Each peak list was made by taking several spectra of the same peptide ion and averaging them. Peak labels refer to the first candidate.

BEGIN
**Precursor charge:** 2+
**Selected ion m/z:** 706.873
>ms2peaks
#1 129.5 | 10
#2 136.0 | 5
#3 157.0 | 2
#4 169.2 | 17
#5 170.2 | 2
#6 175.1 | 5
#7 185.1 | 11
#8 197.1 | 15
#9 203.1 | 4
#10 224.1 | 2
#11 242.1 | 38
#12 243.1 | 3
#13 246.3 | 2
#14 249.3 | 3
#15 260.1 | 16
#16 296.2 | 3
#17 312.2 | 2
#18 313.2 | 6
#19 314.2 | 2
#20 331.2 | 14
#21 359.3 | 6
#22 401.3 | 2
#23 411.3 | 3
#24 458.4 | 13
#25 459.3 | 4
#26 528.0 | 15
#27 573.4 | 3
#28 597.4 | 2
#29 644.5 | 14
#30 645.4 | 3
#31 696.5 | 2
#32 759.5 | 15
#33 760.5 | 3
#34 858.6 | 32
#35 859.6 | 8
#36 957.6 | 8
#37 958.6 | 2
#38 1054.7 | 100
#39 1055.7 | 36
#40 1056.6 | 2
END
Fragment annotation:
m/z 246.3: y_2
m/z 458.4: y_4
m/z 573.4: y_5
m/z 644.5: y_6
m/z 759.5: y_7
m/z 858.6: y_8
m/z 957.6: y_9
m/z 1054.7: y_10
m/z 528.0: y_10^2
m/z 203.1: b_2
m/z 260.1: b_3
m/z 185.1: b_2-18
m/z 242.1: b_3-18
m/z 331.2: a_4
m/z 459.3: y_4 M+1
m/z 645.4: y_6 M+1
m/z 760.5: y_7 M+1
m/z 859.6: y_8 M+1
m/z 958.6: y_9 M+1
m/z 1055.7: y_10 M+1
Likeliest peptide: DSGVPVVDADVIAR, probability 0.99
Mods: none
Elemental formula: C60H101N17O22
Intensity explained: 79%

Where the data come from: The analysed material came from Zea mays. Fragmentation: HCD. Low-resolution MS/MS; allow 0.5 m/z on fragment masses.